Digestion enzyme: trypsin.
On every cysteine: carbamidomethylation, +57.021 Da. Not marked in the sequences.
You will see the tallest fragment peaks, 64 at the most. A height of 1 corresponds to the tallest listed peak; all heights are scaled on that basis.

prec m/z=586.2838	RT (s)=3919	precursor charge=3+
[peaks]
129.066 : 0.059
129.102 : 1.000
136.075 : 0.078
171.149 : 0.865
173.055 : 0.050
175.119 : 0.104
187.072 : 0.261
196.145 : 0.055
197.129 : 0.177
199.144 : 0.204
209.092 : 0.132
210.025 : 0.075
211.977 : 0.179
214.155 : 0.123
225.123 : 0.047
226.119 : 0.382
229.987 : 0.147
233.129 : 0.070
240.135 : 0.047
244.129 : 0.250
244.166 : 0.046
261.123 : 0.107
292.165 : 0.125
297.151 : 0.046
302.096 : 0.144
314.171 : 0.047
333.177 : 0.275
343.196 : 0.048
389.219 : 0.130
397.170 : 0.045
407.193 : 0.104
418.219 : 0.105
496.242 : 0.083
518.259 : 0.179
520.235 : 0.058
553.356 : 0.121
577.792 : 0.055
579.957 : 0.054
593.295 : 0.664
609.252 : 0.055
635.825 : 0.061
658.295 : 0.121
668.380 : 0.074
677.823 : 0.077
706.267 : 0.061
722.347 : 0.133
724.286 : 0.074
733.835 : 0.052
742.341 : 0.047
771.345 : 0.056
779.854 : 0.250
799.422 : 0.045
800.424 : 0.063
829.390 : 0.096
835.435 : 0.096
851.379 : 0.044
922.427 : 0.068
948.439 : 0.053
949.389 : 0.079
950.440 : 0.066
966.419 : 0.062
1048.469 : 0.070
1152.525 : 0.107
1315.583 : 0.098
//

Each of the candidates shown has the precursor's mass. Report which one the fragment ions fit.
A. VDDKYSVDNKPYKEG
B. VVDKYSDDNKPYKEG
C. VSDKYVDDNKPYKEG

The answer is VVDKYSDDNKPYKEG, option B.

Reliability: firm
Identified fragments: 136.08 -> immonium Y, 171.15 -> a2, 187.07 -> y2-18, 199.14 -> b2, 233.13 -> PY-28 internal, 244.13 -> DK internal, 261.12 -> PY internal, 292.17 -> KY internal, 297.15 -> y5^2+, 314.17 -> b3, 333.18 -> y3, 343.20 -> VDK internal, 389.22 -> KPY internal, 407.19 -> DKY internal, 418.22 -> y7^2+, 496.24 -> y4, 518.26 -> PYKE internal, 593.30 -> y5, 658.30 -> y11^2+, 722.35 -> y12^2+, 771.35 -> y13-17^2+, 779.85 -> y13^2+, 829.39 -> y14^2+, 835.44 -> y7, 922.43 -> b8, 1048.47 -> y9-17, 1152.53 -> y10, 1315.58 -> y11